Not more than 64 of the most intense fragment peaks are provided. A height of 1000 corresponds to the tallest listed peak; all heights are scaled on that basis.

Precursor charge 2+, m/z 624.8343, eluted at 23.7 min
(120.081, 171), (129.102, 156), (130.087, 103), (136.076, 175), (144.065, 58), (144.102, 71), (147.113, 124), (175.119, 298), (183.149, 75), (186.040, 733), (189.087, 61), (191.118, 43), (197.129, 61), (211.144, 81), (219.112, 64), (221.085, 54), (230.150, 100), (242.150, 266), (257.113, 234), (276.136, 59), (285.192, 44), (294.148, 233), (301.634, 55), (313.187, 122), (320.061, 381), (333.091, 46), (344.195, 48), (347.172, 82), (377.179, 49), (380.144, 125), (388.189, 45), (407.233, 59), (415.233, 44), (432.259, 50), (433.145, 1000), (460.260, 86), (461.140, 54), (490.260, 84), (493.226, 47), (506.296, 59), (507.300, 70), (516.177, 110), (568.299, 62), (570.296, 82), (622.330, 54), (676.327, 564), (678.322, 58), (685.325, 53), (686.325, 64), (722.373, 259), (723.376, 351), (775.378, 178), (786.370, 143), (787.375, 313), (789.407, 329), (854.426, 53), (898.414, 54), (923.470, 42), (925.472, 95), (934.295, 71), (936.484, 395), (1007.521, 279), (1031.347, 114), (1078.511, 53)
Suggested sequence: GAIAFLGEISDR [99%]
Modified residues: none
Formula: C55H89N15O18
Monoisotopic mass: 1247.6510 Da
Precursor mass error: +2.4 ppm
Cleavages seen: 7 of 11
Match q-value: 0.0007
Matched peaks:
| m/z | ion |
|---|---|
| 120.081 | F immonium |
| 175.119 | y1+ |
| 242.150 | b3+ |
| 285.192 | a4+ |
| 313.187 | b4+ |
| 377.179 | y3+ |
| 432.259 | a5+ |
| 460.260 | b5+ |
| 490.260 | y4+ |
| 676.327 | y6+ |
| 789.407 | y7+ |
| 936.484 | y8+ |
| 1007.521 | y9+ |

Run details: The enzyme used for digestion was trypsin. Spectra were recorded on Q Exactive HF using HCD fragmentation.